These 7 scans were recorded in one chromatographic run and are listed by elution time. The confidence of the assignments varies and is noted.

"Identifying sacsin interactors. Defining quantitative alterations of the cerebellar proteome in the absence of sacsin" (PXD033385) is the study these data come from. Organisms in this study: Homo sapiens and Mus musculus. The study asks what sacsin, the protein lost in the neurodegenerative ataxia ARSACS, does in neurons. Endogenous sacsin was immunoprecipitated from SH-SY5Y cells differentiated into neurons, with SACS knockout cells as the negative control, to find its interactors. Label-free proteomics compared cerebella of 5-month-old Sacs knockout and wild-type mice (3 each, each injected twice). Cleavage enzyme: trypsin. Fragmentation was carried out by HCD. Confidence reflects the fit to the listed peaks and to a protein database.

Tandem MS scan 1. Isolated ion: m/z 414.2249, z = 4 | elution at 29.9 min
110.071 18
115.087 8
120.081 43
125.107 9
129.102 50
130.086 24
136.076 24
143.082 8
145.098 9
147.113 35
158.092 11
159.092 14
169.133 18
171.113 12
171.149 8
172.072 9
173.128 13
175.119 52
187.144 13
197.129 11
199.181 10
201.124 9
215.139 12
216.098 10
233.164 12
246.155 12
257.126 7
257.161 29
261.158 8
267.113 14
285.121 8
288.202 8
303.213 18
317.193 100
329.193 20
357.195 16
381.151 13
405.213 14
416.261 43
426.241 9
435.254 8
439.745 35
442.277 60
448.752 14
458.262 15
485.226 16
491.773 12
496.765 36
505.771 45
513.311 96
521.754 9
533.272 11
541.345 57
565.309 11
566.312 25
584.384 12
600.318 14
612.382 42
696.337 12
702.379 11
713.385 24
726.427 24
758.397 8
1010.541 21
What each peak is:
m/z 175.119: y1
m/z 246.155: y2
m/z 317.193: y3
m/z 416.261: y4
m/z 513.311: y5
m/z 257.161: y5^2
m/z 758.397: y7
m/z 521.754: y10^2
m/z 329.193: b3
m/z 442.277: b4
m/z 541.345: b5
m/z 612.382: b6
m/z 726.427: b7
m/z 448.752: b9^2
m/z 1010.541: b10
m/z 505.771: b10^2
m/z 158.092: y1-17
m/z 439.745: b9-18^2
m/z 496.765: b10-18^2
m/z 584.384: a6
m/z 115.087: int(AA-28)
m/z 143.082: int(AA)
m/z 169.133: int(PV-28)
m/z 171.113: int(VA)
m/z 197.129: int(PV)
m/z 285.121: int(NT(-h2o)S)
Best hit: RTALVANT(-h2o)SNMPVAAR
Confidence in the match: 0.60
Runners-up: RTALVANTS(-h2o)NMPVAAR [0.30]

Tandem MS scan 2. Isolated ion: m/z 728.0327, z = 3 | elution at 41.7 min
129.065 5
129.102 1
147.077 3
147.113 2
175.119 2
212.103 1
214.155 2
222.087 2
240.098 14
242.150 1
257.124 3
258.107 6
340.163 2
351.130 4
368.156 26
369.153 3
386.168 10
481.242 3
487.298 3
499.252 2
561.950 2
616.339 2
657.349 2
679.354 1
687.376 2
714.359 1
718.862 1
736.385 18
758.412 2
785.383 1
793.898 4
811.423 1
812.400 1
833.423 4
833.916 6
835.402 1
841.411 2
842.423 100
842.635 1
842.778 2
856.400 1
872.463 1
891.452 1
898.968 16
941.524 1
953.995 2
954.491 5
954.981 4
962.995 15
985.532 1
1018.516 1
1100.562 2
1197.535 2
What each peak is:
m/z 175.119: y1
m/z 487.298: y4
m/z 616.339: y5
m/z 687.376: y6
m/z 758.412: y7
m/z 872.463: y8
m/z 985.532: y9
m/z 1100.562: y10
m/z 657.349: y12^2
m/z 736.385: y14^2
m/z 793.898: y15^2
m/z 842.423: y16^2
m/z 898.968: y17^2
m/z 962.995: y18^2
m/z 258.107: b2
m/z 386.168: b3
m/z 499.252: b4
m/z 1197.535: b11
m/z 785.383: y15-17^2
m/z 833.423: y16-18^2
m/z 833.916: y16-17^2
m/z 953.995: y18-18^2
m/z 954.491: y18-17^2
m/z 1018.516: y19-17^2
m/z 240.098: b2-18
m/z 368.156: b3-18
m/z 481.242: b4-18
m/z 214.155: int(QL-28)
m/z 242.150: int(QL)
m/z 257.124: int(QQ)
Best hit: Q(deam)QQLPDGTGRDLNAAEALQR
Confidence in the match: 0.90
Runners-up: QQ(deam)QLPDGTGRDLNAAEALQR [0.10]

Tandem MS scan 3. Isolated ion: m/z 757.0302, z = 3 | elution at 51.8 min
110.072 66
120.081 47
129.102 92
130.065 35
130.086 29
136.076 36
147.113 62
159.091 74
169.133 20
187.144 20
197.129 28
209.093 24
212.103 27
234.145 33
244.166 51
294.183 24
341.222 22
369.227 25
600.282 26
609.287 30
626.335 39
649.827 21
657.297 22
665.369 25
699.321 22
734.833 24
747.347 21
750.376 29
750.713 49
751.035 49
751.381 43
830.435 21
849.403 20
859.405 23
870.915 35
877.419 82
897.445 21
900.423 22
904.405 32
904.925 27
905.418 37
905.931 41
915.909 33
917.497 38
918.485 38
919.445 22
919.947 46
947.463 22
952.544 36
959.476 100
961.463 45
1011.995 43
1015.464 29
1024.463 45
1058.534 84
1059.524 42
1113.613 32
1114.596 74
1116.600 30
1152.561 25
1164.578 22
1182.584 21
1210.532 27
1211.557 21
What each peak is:
m/z 147.113: y1
m/z 877.419: y8
m/z 1024.463: y9
m/z 1210.532: y10
m/z 626.335: b6
m/z 830.435: b8
m/z 959.476: b9
m/z 1058.534: b10
m/z 129.102: y1-18
m/z 130.086: y1-17
m/z 859.405: y8-18
m/z 905.418: y16-18^2
m/z 120.081: imm F
m/z 159.091: imm W
Best hit: RLGNGQFGEVWM(ox)GTWNGNTK selected as M+1
Confidence in the match: 0.85
Runners-up: none found

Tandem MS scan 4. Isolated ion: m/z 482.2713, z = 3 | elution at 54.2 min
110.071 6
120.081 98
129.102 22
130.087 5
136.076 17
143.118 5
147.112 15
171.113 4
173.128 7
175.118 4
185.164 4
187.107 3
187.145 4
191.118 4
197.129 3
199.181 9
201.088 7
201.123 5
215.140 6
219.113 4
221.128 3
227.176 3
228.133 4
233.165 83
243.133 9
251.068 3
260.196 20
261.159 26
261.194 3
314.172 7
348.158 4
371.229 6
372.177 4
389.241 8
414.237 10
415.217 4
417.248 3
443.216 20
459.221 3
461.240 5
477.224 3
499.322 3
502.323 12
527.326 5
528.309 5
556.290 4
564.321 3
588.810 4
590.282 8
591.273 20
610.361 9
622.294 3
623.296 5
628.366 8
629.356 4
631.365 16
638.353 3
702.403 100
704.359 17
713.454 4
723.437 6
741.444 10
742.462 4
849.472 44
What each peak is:
m/z 147.112: y1
m/z 261.159: y2
m/z 477.224: y4
m/z 591.273: y5
m/z 704.359: y6
m/z 414.237: b4
m/z 527.326: b5
m/z 628.366: b6
m/z 741.444: b7
m/z 371.229: b7^2
m/z 528.309: b10^2
m/z 129.102: y1-18
m/z 130.087: y1-17
m/z 459.221: y4-18
m/z 564.321: y10-17^2
m/z 610.361: b6-18
m/z 723.437: b7-18
m/z 499.322: a5
m/z 713.454: a7
Best hit: KGDILTLLNST(fo)NK
Confidence in the match: 0.45
Runners-up: KGDILTLLNS(fo)TNK [0.45]

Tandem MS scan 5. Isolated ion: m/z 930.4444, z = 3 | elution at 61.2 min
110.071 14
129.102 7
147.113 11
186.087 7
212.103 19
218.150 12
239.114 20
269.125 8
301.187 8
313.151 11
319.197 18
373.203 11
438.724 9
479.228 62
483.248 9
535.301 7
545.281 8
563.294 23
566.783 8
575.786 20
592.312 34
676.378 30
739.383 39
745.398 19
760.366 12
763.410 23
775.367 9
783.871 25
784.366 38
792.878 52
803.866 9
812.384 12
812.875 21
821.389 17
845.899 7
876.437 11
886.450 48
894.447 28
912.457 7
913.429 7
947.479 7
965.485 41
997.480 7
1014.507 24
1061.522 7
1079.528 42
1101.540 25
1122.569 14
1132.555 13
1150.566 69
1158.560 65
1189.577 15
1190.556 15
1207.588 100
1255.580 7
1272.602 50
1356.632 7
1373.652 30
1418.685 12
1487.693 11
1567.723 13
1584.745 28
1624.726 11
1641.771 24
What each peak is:
m/z 147.113: y1
m/z 218.150: y2
m/z 319.197: y3
m/z 479.228: y4
m/z 592.312: y5
m/z 739.383: y6
m/z 886.450: y7
m/z 1014.507: y8
m/z 1101.540: y9
m/z 1158.560: y10
m/z 1272.602: y11
m/z 1373.652: y12
m/z 1487.693: y13
m/z 239.114: b2
m/z 563.294: b6
m/z 676.378: b7
m/z 745.398: b8
m/z 373.203: b8^2
m/z 876.437: b9
m/z 438.724: b9^2
m/z 947.479: b10
m/z 1061.522: b11
m/z 1132.555: b12
m/z 566.783: b12^2
m/z 1189.577: b13
m/z 129.102: y1-18
m/z 301.187: y3-18
m/z 997.480: y8-17
m/z 1255.580: y11-17
m/z 1356.632: y12-17
m/z 1190.556: y23-17^2
m/z 545.281: b6-18
m/z 535.301: a6
m/z 186.087: int(AN)
m/z 212.103: int(GPG)
m/z 313.151: int(TGPG)
m/z 110.071: imm H
Best hit: HTGPGILS(-h2o)MANAGP(ox)NTNGSQFFIC(cam)TAK
Confidence in the match: 0.90
Runners-up: none found

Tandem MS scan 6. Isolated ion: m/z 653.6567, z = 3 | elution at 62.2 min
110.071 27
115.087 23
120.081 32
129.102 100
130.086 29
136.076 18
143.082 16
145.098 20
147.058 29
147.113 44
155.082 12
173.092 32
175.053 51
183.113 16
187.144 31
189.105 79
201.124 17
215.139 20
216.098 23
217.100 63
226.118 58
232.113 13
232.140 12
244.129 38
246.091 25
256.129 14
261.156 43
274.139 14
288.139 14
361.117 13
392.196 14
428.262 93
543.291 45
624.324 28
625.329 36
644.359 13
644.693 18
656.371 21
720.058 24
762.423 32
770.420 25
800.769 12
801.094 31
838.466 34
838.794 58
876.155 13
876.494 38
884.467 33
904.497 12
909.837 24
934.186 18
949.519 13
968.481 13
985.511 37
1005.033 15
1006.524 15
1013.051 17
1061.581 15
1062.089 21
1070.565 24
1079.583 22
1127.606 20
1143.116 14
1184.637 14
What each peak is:
m/z 232.140: y2
m/z 428.262: y4
m/z 543.291: y5
m/z 656.371: y6
m/z 770.420: y7
m/z 884.467: y8
m/z 985.511: y9
m/z 175.053: b2
m/z 246.091: b3
m/z 361.117: b4
m/z 968.481: y9-17
m/z 147.058: a2
Best hit: ACADATLSQITNNIDPVGR
Confidence in the match: 0.99
Runners-up: none found

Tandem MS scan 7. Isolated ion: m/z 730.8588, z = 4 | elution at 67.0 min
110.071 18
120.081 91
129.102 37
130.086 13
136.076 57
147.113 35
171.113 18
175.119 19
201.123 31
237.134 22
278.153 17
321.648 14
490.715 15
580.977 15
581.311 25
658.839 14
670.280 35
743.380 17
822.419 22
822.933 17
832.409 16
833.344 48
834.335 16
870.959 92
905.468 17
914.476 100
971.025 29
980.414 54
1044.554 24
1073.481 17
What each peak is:
m/z 147.113: y1
m/z 278.153: y2
m/z 870.959: y15^2
m/z 580.977: y15^3
m/z 914.476: y16^2
m/z 971.025: y17^2
m/z 1044.554: y18^2
m/z 237.134: b2
m/z 670.280: b5
m/z 833.344: b6
m/z 980.414: b7
m/z 490.715: b7^2
m/z 129.102: y1-18
m/z 130.086: y1-17
m/z 905.468: y16-18^2
m/z 201.123: int(IS)
m/z 110.071: imm H
m/z 120.081: imm F
m/z 136.076: imm Y
m/z 581.311: y15^3+i
Best hit: VHC(cam)C(cam)LYFISPTGHSLRPLDLEFMK
Confidence in the match: 0.85
Runners-up: none found